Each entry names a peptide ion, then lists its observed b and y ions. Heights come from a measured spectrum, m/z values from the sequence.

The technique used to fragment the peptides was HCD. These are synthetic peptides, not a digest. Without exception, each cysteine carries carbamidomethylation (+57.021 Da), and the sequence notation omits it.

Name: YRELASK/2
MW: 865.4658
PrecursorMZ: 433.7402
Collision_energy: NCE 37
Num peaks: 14
147.113 899 y1
234.145 644 y2
281.653 20 b4²⁺
305.182 109 y3
317.171 6 b5²⁺
320.172 373 b2
352.208 8 y6²⁺
360.687 12 b6²⁺
418.266 42 y4
449.214 921 b3
547.309 53 y5
562.298 951 b4
633.336 999 b5
720.367 299 b6

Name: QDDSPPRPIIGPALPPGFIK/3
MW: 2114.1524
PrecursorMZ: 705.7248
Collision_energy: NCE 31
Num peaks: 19
147.113 271 y1
244.093 75 b2
260.197 199 y2
329.700 50 y6²⁺
470.287 95 y9²⁺
561.340 158 y5
658.392 999 y6
672.849 54 b13²⁺
771.476 158 y7
786.985 126 y15²⁺
835.511 333 y16²⁺
842.513 56 y8
879.027 142 y17²⁺
936.541 163 y18²⁺
939.566 47 y9
994.054 40 y19²⁺
996.588 167 y10
1176.601 59 b11
1457.775 58 b14

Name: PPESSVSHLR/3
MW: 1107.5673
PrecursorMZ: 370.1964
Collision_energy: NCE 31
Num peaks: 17
175.119 836 y1
195.113 144 b2
213.135 272 y3²⁺
256.651 400 y4²⁺
288.203 460 y2
393.217 279 y7²⁺
411.187 158 b4
425.262 462 y3
457.738 164 y8²⁺
498.219 421 b5
506.265 377 y9²⁺
512.294 999 y4
597.288 135 b6
611.362 339 y5
698.394 317 y6
785.426 953 y7
914.469 451 y8

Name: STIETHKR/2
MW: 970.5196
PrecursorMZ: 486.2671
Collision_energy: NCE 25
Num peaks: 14
175.119 460 y1
189.087 265 b2
302.171 45 b3
303.214 109 y2
335.685 177 y5²⁺
392.227 999 y6²⁺
431.214 44 b4
440.273 210 y3
442.751 324 y7²⁺
541.320 463 y4
669.320 30 b6
670.363 957 y5
783.447 538 y6
797.415 229 b7

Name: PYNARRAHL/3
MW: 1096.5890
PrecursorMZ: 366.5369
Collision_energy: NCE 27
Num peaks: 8
132.102 27 y1
269.161 21 y2
340.198 17 y3
362.222 24 y6²⁺
379.706 11 b6²⁺
419.244 158 y7²⁺
483.754 56 b8²⁺
500.775 999 y8²⁺

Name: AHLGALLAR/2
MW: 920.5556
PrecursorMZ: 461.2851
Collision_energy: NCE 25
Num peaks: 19
175.119 34 y1
209.103 999 b2
246.156 16 y2
322.187 380 b3
338.711 1 b7²⁺
357.237 1 y7²⁺
359.240 24 y3
374.229 1 b8²⁺
379.209 23 b4
425.767 382 y8²⁺
450.246 28 b5
472.324 42 y4
543.361 39 y5
563.330 14 b6
600.383 492 y6
676.414 10 b7
713.467 611 y7
747.451 6 b8
850.526 3 y8